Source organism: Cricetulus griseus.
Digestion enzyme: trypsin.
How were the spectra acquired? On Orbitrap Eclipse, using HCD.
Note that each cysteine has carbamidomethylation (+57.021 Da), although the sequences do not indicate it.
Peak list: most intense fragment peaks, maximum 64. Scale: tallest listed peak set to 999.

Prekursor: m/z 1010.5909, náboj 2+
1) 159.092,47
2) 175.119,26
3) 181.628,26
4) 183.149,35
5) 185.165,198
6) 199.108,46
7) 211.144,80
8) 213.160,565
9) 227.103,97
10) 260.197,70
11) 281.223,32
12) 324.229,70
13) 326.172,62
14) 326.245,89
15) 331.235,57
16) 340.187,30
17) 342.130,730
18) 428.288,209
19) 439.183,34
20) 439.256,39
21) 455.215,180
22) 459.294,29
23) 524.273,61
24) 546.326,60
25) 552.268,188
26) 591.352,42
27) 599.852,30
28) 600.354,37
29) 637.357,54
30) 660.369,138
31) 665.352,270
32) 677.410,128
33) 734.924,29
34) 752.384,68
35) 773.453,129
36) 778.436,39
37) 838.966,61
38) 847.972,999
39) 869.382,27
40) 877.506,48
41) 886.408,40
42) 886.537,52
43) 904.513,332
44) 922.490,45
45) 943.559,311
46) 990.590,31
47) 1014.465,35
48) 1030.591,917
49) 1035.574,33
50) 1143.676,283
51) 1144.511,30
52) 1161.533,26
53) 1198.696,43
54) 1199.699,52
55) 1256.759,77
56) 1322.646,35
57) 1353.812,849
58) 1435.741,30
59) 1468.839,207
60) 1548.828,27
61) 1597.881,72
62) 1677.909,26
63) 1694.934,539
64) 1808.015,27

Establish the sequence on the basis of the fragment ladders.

Since the precursor at m/z 1010.5909 has charge 2+, its neutral mass is 2019.167 Da.

y ladder, starting at 19.018 for water plus a proton, read from the C-terminus:
y2 260.197: +241.179 = a gap, perhaps K + L/I
y3 331.235: +71.038 = A
y4 459.294: +128.059 = Q
y5 546.326: +87.032 = S
y6 660.369: +114.043 = N
y7 773.453: +113.084 = L/I
y8 886.537: +113.084 = L/I
y9 943.559: +57.022 = G
y10 1030.591: +87.032 = S
y11 1143.676: +113.085 = L/I
y12 1256.759: +113.083 = L/I
y13 1353.812: +97.053 = P
y14 1468.839: +115.027 = D
y15 1597.881: +129.042 = E
y16 1694.934: +97.053 = P
y17 1808.015: +113.081 = L/I
Mass difference, last y ion to MH+: 212.16 = a gap, perhaps L/I + V

b series, read from the N-terminus, starting from a proton (1.007):
b2 213.160: +212.153 = a gap, perhaps L/I + V
b3 326.245: +113.085 = L/I
b 877.506: +551.261 = a gap, left open
b 990.590: +113.084 = L/I

Combined: [212.153]LPEDPLLSGLLNSQA[241.179]. These steps give only the mass of each gap. L stands for leucine or isoleucine, which have the same mass.

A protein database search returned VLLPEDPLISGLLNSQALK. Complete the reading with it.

212.153: VL, 212.152 by calculation
241.179: LK, 241.179 by calculation
Whole peptide: calculated 2019.162 Da, measured 2019.167.

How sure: very strong, 99%
Peaks accounted for: 847.972: y16^2; 1030.591: y10; 1353.812: y13; 342.130: int(PED); 213.160: b2; 1694.934: y16; 904.513: y17^2; 943.559: y9; 1143.676: y11; 665.352: int(PEDPLI); 1468.839: y14; 185.165: a2; 552.268: int(PEDPL); 455.215: int(LPED); 660.369: y6; 773.453: y7; 677.410: y13^2; 227.103: int(PE); 326.245: b3; 211.144: int(LP); 1256.759: y12; 1597.881: y15; 324.229: int(LLP); 260.197: y2; 326.172: int(DPL); 838.966: y16-H2O^2; 546.326: y5; 331.235: y3; 886.537: y8; 877.506: b8; 199.108: int(PE-CO); 439.256: int(DPLI); 183.149: int(LP-CO); 439.183: int(PEDP); 990.590: b9; 340.187: int(LPE); 459.294: y4; 734.924: y14^2; 1808.015: y17; 1677.909: y16-NH3
Further peaks fit a co-eluting peptide: QGFDNPQVQFFIGDLCSQQDLYPALK/3 at m/z 1010.16, with 428.288: y4; 591.352: y5; 886.408: b8; 1014.465: b9; 1161.533: b10; 1322.646: y11